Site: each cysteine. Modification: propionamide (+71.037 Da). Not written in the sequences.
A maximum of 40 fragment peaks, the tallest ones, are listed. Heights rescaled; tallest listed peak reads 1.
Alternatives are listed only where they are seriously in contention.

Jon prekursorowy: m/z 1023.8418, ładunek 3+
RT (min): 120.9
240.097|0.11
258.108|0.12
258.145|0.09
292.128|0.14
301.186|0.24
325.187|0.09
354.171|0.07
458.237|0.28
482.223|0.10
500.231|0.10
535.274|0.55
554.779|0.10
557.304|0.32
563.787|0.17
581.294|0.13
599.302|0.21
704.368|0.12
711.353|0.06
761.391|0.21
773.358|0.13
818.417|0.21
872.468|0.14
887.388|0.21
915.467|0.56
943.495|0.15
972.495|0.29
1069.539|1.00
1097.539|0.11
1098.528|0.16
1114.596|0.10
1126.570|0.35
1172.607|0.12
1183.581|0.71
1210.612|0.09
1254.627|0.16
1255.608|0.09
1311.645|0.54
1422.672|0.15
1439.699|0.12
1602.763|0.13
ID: ELEQVCNPIISGLYQGAGGPGPGGFGAQGPK
Match probability: 99%
Calculated mass: 3068.5026 Da | Precursor mass error: +0.3 ppm | Explained intensity: 89% | Backbone bonds with an ion: 20 of 30 | Protein match: Heat shock 70 kDa protein 1A (HSPA1A, P0DMV8) | Taxon: Homo sapiens | Order not shown by the fragments: E1-Q4, P8-I9, S11-L13, G26-Q28, G29-K31
Ions assigned:
* 240.10 = internal-EQ-H2O
* 258.11 = internal-EQ
* 258.15 = internal-ISG
* 292.13 = internal-YQ
* 301.19 = y3
* 325.19 = internal-NPI
* 354.17 = b3-H2O
* 458.24 = y10²⁺
* 482.22 = b4-H2O
* 500.23 = b4
* 535.27 = y12²⁺
* 557.30 = y6
* 563.79 = y13²⁺
* 581.29 = b5-H2O
* 599.30 = b5
* 704.37 = y7
* 761.39 = y8
* 773.36 = b6
* 818.42 = y9
* 887.39 = b7
* 915.47 = y10
* 972.50 = y11
* 1069.54 = y12
* 1097.54 = b9
* 1126.57 = y13
* 1183.58 = y14
* 1210.61 = b10
* 1254.63 = y15
* 1311.65 = y16
* 1422.67 = y17-NH3
* 1439.70 = y17
* 1602.76 = y18

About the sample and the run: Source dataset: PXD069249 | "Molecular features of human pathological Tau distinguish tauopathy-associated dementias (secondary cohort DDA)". Taxonomy: Homo sapiens. Pathological Tau was isolated from post-mortem brain tissue of people with different tauopathies to find disease-specific molecular features. This subset compares progressive supranuclear palsy, corticobasal degeneration and Pick's disease in one brain region (Brodmann area 39). For digestion, trypsin was used. Fragmentation: HCD; instrument: Q Exactive HF.